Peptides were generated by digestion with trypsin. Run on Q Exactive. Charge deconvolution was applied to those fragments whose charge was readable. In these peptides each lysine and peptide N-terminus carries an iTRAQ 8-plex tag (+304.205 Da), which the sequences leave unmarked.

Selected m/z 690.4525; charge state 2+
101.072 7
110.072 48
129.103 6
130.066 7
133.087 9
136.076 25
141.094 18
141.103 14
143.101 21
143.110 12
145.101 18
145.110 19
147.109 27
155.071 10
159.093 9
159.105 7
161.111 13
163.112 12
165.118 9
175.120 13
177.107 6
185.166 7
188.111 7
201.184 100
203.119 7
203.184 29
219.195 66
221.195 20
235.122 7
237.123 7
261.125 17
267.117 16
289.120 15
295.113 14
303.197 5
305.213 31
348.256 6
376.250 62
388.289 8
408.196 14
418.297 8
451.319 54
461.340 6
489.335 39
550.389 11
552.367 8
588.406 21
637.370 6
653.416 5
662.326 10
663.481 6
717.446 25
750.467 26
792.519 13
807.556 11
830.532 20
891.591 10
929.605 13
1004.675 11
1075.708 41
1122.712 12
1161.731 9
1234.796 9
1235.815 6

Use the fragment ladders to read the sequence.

The precursor appears at m/z 690.4525 with charge 2+; its neutral mass is 1378.890 Da.

Here is the y series, read from the C-terminus and starting from water plus a proton (19.018):
y1 451.319: +432.301 = K(+304.21)
y2 550.389: +99.070 = V
y3 663.481: +113.092 = L/I
y4 792.519: +129.038 = E
y5 891.591: +99.072 = V
y6 1004.675: +113.084 = L/I
Last y ion to MH+: 375.22 = A with the terminal +304.21

b ions: N-terminus first, starting mass one proton (1.007):
b1 376.250: +375.243 = A with the terminal +304.21
b2 489.335: +113.085 = L/I
b3 588.406: +99.071 = V
b4 717.446: +129.040 = E
b5 830.532: +113.086 = L/I
b6 929.605: +99.073 = V
Whole peptide (MH+, less water) minus the last b ion: 432.28 = K(+304.21)

ALVELVK, calculated mass 1378.901 Da, is the peptide that was matched. Telling L from I takes more than these masses.

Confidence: confident
Explained peaks: 305.21 (cleaved tag); 348.26 (a_1); 376.25 (b_1); 451.32 (y_1); 461.34 (a_2); 489.34 (b_2); 550.39 (y_2); 588.41 (b_3); 663.48 (y_3); 717.45 (b_4); 792.52 (y_4); 830.53 (b_5); 891.59 (y_5); 929.61 (b_6); 1004.68 (y_6)